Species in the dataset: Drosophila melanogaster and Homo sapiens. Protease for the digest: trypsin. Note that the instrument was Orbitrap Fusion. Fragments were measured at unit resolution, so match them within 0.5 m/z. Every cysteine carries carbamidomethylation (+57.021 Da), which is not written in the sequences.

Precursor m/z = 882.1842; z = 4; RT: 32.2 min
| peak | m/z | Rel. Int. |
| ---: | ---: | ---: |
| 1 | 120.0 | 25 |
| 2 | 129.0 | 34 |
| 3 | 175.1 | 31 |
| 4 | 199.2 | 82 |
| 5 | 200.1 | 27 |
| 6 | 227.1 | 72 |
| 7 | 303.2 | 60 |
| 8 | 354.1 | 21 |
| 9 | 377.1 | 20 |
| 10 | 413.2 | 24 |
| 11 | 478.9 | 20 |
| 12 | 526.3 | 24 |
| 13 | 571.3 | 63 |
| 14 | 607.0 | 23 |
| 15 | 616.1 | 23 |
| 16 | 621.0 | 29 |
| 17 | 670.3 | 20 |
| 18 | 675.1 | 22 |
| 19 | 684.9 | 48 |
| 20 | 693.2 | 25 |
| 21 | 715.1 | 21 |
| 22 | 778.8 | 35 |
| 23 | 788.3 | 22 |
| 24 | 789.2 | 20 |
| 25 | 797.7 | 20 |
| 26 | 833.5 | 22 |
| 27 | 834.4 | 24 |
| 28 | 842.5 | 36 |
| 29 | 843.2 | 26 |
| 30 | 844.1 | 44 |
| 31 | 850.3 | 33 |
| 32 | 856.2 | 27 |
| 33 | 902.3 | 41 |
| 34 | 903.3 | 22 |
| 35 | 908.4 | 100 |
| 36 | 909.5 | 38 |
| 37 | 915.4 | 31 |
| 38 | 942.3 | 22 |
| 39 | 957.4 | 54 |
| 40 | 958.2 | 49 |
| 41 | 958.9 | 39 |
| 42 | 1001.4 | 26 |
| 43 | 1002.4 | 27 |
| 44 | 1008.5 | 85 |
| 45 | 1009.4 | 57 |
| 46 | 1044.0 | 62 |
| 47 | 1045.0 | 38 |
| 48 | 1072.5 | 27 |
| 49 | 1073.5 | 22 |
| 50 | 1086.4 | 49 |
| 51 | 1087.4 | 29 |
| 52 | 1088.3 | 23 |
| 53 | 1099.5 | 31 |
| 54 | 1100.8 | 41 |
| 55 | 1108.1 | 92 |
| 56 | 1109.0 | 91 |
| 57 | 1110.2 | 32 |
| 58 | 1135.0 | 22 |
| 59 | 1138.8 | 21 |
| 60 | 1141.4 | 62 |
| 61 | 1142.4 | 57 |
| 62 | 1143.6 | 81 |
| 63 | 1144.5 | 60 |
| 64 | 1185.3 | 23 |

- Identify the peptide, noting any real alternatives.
  ILADIKEADGDVAGAATVMEELQVETYGSMDKR
How sure: secure

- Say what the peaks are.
  y15++ 908.4; y20++ 1108.1; y17++ or b10-H2O 1008.5; a2 199.2; y21++ 1143.6; b2 227.1; b11++ 571.3; y18++ 1044.0; b11 1141.4; y2 303.2; y8 957.4; y9 1086.4; b14++ 684.9; y26+++ 915.4; y1 175.1; y9 isotope 1087.4; b12++ 621.0; y7 856.2; y6 693.2; b4 413.2; b5 526.3

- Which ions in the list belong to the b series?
  b2, b4, b5, b11, b12 and b14.

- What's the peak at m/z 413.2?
  Ion b4 is the peak at m/z 413.2: the first 4 residues (ILAD), charge 1+.

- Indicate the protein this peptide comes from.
  GH11341p (Rpn5, Q9V3Z4, Drosophila melanogaster), residues 148 to 180.

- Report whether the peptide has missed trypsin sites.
  missed=2; after K6 and K32.